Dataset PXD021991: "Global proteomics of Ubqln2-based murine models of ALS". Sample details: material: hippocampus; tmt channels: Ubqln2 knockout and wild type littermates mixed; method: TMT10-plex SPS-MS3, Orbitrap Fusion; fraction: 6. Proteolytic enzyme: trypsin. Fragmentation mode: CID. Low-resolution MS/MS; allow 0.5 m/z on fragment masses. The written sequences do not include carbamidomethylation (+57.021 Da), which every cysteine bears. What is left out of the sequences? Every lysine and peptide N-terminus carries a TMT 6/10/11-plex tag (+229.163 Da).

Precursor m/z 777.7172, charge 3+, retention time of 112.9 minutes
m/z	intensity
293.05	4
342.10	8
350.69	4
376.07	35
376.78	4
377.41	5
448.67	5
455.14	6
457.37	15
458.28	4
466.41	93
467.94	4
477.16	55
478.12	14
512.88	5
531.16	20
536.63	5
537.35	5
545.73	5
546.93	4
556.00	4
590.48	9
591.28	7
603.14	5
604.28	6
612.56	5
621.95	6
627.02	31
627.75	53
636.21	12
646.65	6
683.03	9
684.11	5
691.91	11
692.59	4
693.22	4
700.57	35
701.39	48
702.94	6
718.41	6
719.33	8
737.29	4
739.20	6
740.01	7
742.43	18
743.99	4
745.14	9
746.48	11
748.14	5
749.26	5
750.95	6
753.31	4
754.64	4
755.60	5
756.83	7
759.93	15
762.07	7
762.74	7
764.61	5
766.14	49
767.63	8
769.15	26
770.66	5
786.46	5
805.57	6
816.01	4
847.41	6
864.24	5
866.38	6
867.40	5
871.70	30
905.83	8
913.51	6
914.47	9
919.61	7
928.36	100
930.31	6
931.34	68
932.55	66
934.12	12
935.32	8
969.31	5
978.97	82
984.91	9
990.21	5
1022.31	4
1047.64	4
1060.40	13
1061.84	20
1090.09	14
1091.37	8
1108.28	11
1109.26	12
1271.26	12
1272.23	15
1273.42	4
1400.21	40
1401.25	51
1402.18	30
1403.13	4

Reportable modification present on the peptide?
Nope.

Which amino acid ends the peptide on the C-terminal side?
Lysine, K.

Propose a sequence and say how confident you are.
MLEDSESSYEPDELTK (99%)

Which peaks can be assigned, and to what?
y1 376.07
y2 477.16
y3 590.48
y4 719.33
y6 931.34
y6++ 466.41
y7 1060.40
y7++ 531.16
b3 603.14
b6 934.12
b8 1108.28
b9 1271.26
b9++ 636.21
b10 1400.21
b10++ 700.57
b11++ 749.26
b13++ 871.70
b14++ 928.36
y6-NH3 914.47
b10-H2O++ 691.91
y2 isotope 478.12

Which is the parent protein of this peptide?
Neogenin (NEO1, Q92859, Homo sapiens), residues 1428 to 1443 (not unique: other genes encoding it, 2).